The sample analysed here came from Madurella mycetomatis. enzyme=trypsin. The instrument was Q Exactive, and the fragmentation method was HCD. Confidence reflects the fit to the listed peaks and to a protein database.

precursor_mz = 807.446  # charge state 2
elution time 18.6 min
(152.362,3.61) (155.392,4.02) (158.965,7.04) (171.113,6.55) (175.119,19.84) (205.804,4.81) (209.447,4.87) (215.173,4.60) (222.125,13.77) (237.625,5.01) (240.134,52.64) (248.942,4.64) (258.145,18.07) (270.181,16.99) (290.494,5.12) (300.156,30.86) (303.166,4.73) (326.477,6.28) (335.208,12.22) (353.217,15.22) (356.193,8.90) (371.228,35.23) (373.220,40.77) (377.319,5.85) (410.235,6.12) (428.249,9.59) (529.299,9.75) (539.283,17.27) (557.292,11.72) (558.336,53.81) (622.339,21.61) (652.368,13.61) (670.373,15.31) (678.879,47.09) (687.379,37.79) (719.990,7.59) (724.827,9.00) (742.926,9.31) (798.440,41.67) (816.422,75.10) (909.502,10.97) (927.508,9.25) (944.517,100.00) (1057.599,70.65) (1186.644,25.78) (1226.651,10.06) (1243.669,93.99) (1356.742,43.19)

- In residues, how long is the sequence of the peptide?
  It has 14 residues.

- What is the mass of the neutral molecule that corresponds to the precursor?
  Computed: 1612.877 Da. Method: (m/z − 1.00728) × 2.

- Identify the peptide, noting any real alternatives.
    EKLGEIKEEGKPTR, probability 0.99

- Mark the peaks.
  171.113 (internal LG); 175.119 (y1); 240.134 (b2-H2O); 258.145 (b2); 300.156 (internal LGE); 353.217 (b3-H2O); 356.193 (y3-NH3); 371.228 (b3); 373.220 (y3); 428.249 (b4); 529.299 (y9 2+); 539.283 (b5-H2O); 557.292 (b5); 558.336 (y5); 622.339 (y11 2+); 652.368 (b6-H2O); 670.373 (b6); 678.879 (y12 2+); 687.379 (y6); 742.926 (y13 2+); 798.440 (prec-H2O 2+); 816.422 (y7); 909.502 (b8-H2O); 927.508 (b8); 944.517 (y8); 1057.599 (y9); 1186.644 (y10); 1243.669 (y11); 1356.742 (y12)

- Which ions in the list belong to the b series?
  b2, b3, b4, b5, b6 and b8.